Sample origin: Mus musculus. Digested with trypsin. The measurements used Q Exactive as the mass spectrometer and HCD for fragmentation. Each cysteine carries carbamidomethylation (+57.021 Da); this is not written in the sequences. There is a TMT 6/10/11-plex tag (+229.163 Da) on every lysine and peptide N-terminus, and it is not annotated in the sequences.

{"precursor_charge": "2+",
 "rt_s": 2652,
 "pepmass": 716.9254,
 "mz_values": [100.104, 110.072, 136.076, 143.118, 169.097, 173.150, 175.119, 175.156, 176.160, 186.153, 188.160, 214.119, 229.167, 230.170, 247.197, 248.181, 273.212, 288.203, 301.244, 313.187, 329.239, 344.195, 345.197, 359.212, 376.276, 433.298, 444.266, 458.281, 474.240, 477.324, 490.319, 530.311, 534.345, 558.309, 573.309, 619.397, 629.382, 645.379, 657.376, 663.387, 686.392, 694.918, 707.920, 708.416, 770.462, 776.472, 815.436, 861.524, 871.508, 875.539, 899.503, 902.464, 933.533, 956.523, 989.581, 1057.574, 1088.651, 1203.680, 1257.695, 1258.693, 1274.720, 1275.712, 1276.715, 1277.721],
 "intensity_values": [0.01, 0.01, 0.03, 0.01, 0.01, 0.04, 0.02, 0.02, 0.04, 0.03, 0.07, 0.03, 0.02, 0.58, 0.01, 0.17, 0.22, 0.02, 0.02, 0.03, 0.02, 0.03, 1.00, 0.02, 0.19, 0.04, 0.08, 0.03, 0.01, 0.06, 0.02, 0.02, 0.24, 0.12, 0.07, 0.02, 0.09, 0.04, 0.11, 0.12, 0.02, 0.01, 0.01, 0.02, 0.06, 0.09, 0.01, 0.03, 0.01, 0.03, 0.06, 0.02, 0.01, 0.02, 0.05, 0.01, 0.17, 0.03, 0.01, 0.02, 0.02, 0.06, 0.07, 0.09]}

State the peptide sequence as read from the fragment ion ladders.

The precursor has m/z 716.9254 and charge 2+, which gives a neutral mass of 1431.836 Da.

Series: y; read from: C-terminus; start: water plus a proton (19.018):
y1 376.276: +357.258 = K(+229.16)
y2 477.324: +101.048 = T
y3 534.345: +57.021 = G
y4 663.387: +129.042 = E
y5 776.472: +113.085 = L/I
y6 875.539: +99.067 = V
y7 989.581: +114.042 = N
y8 1088.651: +99.070 = V
Last y -> MH+ (whole peptide): 344.19 = D with the terminal +229.16

We read the b series from the N-terminus, starting from a proton (1.007):
b1 345.197: +344.190 = D with the terminal +229.16
b2 444.266: +99.069 = V
b3 558.309: +114.043 = N
b4 657.376: +99.067 = V
b5 770.462: +113.086 = L/I
b6 899.503: +129.041 = E
b7 956.523: +57.020 = G
b8 1057.574: +101.051 = T
From the last b ion to the whole peptide (MH+ - H2O): 357.26 = K(+229.16)

Peptide match DVNVIEGTK; calc. mass 1431.834 Da. Telling L from I takes more than these masses.

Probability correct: 0.99
Matched peaks: 345.197 (b(1)); 230.170 (cleaved tag); 534.345 (y(3)); 376.276 (y(1)); 1088.651 (y(8)); 663.387 (y(4)); 558.309 (b(3)); 657.376 (b(4)); 776.472 (y(5)); 629.382 (a(4)); 444.266 (b(2)); 899.503 (b(6)); 770.462 (b(5)); 477.324 (y(2)); 989.581 (y(7)); 645.379 (y(4)-H2O); 214.119 (int(VN)); 875.539 (y(6)); 313.187 (int(VNV)); 956.523 (b(7)); 708.416 (parent-NH3^2+); 530.311 (a(3)); 707.920 (parent-H2O^2+); 871.508 (a(6)); 1057.574 (b(8))